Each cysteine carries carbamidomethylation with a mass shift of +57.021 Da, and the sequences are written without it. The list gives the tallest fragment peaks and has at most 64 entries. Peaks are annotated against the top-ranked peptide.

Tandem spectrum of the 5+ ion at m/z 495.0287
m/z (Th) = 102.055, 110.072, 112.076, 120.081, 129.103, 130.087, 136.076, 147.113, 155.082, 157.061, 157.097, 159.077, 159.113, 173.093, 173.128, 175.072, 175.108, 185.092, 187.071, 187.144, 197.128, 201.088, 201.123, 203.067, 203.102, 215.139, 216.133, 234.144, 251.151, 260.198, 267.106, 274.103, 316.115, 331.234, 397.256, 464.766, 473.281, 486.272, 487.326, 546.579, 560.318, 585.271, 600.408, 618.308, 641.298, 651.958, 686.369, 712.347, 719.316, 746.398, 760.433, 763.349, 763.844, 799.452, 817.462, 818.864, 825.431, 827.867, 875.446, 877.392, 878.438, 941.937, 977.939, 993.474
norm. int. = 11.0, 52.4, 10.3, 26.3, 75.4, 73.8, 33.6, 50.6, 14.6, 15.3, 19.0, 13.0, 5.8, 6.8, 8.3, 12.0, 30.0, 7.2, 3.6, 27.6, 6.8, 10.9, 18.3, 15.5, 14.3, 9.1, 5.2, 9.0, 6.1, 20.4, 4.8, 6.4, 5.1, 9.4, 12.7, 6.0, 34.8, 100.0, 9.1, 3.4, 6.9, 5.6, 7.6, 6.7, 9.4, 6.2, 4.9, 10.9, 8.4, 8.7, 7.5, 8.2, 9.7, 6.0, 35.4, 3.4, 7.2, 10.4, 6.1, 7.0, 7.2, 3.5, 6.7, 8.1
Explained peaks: [(147.113, "y1"), (260.198, "y2"), (397.256, "y3"), (560.318, "y4"), (878.438, "y7"), (993.474, "y8"), (763.349, "y12²⁺"), (827.867, "y13²⁺"), (877.392, "y14²⁺"), (585.271, "y14³⁺"), (941.937, "y15²⁺"), (651.958, "y16³⁺"), (719.316, "y18³⁺"), (203.102, "b2"), (129.103, "y1-H2O"), (130.087, "y1-NH3"), (818.864, "y13-H2O²⁺"), (185.092, "b2-H2O"), (175.108, "a2"), (274.103, "internal SDA"), (316.115, "internal DAE"), (102.055, "imm E"), (110.072, "imm H"), (120.081, "imm F"), (136.076, "imm Y"), (763.844, "y12²⁺ isotope")]
Likeliest peptide: TTLSDAEVEHEEHDGNFYHIK (confidence 0.99)
Formula: C107H155N29O39 | Precursor error: +1.4 ppm | Share of listed intensity explained: 50% | Protein: Valine--tRNA ligase (valS, Q180A1)

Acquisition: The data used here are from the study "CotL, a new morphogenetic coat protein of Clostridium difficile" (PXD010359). The origin of the sample is Clostridioides difficile 630. Sample details: strain: 630; material: spores; extract: total spore proteins, urea 8 M. The digesting enzyme was trypsin. Instrument used: Q Exactive HF. Fragmentation used: HCD.